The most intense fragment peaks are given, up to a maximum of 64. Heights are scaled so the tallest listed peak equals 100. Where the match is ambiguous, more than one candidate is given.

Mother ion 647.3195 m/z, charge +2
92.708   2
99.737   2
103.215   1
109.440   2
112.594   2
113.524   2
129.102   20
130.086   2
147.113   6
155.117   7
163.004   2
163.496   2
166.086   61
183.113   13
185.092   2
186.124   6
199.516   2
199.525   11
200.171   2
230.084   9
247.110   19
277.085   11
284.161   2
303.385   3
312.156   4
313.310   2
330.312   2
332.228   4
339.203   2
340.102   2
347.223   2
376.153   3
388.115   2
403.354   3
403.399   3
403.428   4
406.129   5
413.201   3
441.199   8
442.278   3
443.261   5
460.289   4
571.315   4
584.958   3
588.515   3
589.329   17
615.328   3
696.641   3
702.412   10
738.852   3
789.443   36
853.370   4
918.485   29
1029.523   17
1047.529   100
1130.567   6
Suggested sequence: VM(ox)EESIEQGKK - 99%
Modified residues: oxidation on M2; Chemical formula: C53H92N14O21S; Monoisotopic mass: 1292.6282 Da; Explained intensity: 69%; Bonds covered: 8 of 10; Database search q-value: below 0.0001; Taxon: Schistosoma mansoni; Residues the ladder does not order: V1-M2, G9-K10
Peak assignments: 129.102 -> y1-H2O | 130.086 -> y1-NH3 | 147.113 -> y1 | 183.113 -> b2-CH4SO | 186.124 -> internal GK | 247.110 -> b2 | 277.085 -> internal M(ox)E | 312.156 -> b3-CH4SO | 332.228 -> y3 | 376.153 -> b3 | 388.115 -> internal M(ox)EE-H2O | 406.129 -> internal M(ox)EE | 441.199 -> b4-CH4SO | 442.278 -> y4-H2O | 443.261 -> y4-NH3 | 460.289 -> y4 | 571.315 -> y5-H2O | 589.329 -> y5 | 702.412 -> y6 | 789.443 -> y7 | 918.485 -> y8 | 1029.523 -> y9-H2O | 1047.529 -> y9 | 1130.567 -> y10-CH4SO

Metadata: Species sampled: Schistosoma mansoni. The sample: material: esophageal fragment of adult worm; time: adult, 45 days after mouse infection. Protease for the digest: trypsin. Acquisition instrument: Q Exactive HF.